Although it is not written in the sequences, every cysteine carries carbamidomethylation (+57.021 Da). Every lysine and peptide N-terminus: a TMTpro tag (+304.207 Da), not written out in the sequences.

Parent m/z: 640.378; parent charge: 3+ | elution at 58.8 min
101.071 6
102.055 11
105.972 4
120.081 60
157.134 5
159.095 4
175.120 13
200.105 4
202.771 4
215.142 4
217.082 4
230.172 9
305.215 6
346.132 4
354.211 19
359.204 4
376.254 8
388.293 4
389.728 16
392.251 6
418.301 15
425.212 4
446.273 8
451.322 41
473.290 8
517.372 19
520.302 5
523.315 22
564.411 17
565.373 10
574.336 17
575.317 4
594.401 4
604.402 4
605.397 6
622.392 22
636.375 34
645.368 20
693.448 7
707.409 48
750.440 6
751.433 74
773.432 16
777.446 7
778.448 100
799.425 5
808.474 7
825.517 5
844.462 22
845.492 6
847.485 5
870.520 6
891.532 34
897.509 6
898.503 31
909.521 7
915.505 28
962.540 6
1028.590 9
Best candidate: SMLAALIAAQATALNR
Conf.: confident, 99%
Could also be: none found
Modified residues: only the fixed ones; Theoretical neutral mass: 1918.0995 Da; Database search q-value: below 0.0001; Residues whose order the peaks leave open: M2-L3, A13-N15
Interpreted peaks:
101.071 6 Q immonium
102.055 11 unknown
105.972 4 unknown
120.081 60 unknown
157.134 5 unknown
159.095 4 unknown
175.120 13 y1
200.105 4 unknown
202.771 4 unknown
215.142 4 unknown
217.082 4 unknown
230.172 9 unknown
305.215 6 whole tag
346.132 4 unknown
354.211 19 unknown
359.204 4 unknown
376.254 8 unknown
388.293 4 unknown
389.728 16 unknown
392.251 6 b1
418.301 15 unknown
425.212 4 unknown
446.273 8 unknown
451.322 41 unknown
473.290 8 y4
517.372 19 unknown
520.302 5 unknown
523.315 22 unknown
564.411 17 unknown
565.373 10 unknown
574.336 17 y5
575.317 4 unknown
594.401 4 unknown
604.402 4 unknown
605.397 6 unknown
622.392 22 unknown
636.375 34 b3
645.368 20 y6
693.448 7 unknown
707.409 48 b4
750.440 6 unknown
751.433 74 unknown
773.432 16 y7
777.446 7 unknown
778.448 100 b5
799.425 5 unknown
808.474 7 unknown
825.517 5 unknown
844.462 22 y8
845.492 6 unknown
847.485 5 unknown
870.520 6 unknown
891.532 34 b6
897.509 6 unknown
898.503 31 unknown
909.521 7 unknown
915.505 28 y9
962.540 6 unknown
1028.590 9 y10
Probably mixed in: AFVEFLTDEIK, 3+, precursor 640.71. Ions: y1 451.322, y2 564.411, b3 622.392, y3 693.448, b4 751.433, y4 808.474, b5 898.503, y5 909.521

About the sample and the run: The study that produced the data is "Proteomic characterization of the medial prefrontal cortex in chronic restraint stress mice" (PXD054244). Taxon: Mus musculus. The digestion used trypsin. The mass spectrometer used for acquisition was Orbitrap Fusion Lumos.